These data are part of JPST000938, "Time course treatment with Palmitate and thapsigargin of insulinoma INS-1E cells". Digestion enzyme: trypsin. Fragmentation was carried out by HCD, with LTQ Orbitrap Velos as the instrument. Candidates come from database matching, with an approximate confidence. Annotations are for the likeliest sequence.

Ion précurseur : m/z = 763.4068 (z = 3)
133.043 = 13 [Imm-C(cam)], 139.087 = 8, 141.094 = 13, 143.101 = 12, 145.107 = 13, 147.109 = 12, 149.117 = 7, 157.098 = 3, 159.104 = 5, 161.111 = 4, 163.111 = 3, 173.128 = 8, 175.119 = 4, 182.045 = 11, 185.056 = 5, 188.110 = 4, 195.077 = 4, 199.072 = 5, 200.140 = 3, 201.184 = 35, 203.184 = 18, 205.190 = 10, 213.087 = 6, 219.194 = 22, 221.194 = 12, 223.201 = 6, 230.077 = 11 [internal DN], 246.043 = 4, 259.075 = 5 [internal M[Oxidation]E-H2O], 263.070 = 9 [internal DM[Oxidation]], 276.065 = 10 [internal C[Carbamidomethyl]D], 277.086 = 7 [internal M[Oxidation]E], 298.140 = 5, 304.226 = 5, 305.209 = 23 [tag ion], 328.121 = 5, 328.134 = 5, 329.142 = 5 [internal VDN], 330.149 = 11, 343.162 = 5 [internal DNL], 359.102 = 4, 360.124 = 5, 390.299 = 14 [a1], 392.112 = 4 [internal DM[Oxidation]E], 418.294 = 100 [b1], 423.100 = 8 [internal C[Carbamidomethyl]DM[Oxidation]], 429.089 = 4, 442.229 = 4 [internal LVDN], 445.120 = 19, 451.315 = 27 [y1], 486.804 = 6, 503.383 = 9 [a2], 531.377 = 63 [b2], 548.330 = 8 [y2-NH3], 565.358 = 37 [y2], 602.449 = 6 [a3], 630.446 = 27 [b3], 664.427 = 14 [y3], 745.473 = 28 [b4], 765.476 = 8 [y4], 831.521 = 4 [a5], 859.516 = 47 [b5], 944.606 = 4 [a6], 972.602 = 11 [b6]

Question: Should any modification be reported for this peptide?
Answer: Yes, report an iTRAQ 8-plex tag on the N-terminus, carbamidomethylation on C7, oxidation on M9 and an iTRAQ 8-plex tag on K14.

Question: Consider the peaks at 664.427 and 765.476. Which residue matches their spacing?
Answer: Delta = 101.049; match: threonine (T) (residue mass 101.048).

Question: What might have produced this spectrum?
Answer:
* [iTRAQ8plex]-ILVDNLC[Carbamidomethyl]DM[Oxidation]ETVNK[iTRAQ8plex], very strong, 99%